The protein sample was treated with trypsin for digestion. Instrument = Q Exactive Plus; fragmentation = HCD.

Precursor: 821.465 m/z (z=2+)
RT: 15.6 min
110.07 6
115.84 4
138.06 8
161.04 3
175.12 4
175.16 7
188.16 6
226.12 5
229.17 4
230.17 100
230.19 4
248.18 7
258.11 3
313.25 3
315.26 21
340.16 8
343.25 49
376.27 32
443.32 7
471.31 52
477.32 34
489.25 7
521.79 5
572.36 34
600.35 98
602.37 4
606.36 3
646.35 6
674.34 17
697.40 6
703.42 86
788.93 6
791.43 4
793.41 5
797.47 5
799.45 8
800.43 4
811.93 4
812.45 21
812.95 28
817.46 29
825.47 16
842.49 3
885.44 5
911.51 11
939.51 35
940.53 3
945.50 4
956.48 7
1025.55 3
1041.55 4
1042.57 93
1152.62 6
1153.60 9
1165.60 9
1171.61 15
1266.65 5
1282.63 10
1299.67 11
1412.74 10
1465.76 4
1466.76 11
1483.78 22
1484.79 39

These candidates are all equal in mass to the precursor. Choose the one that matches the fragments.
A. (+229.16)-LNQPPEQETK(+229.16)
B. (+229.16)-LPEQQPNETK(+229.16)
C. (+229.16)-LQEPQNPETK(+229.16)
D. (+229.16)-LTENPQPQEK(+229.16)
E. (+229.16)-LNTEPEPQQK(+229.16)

Candidate C. Compare the matched b and y ions: 7 for A, 11 for B, 17 for C, 4 for D and 4 for E.

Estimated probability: 99%
Annotation: 376.27 [y1] | 477.32 [y2] | 606.36 [y3] | 703.42 [y4] | 817.46 [y5] | 1042.57 [y7] | 521.79 [y7 2+] | 1171.61 [y8] | 1299.67 [y9] | 343.25 [b1] | 471.31 [b2] | 600.35 [b3] | 697.40 [b4] | 825.47 [b5] | 939.51 [b6] | 1165.60 [b8] | 1266.65 [b9] | 799.45 [y5-H2O] | 800.43 [y5-NH3] | 1025.55 [y7-NH3] | 1153.60 [y8-H2O] | 315.26 [a1] | 443.32 [a2] | 572.36 [a3] | 797.47 [a5] | 911.51 [a6] | 812.45 [precursor-H2O 2+] | 812.95 [precursor-NH3 2+] | 226.12 [int. PQ] | 258.11 [int. QE] | 340.16 [int. PQN] | 230.17 [tag ion]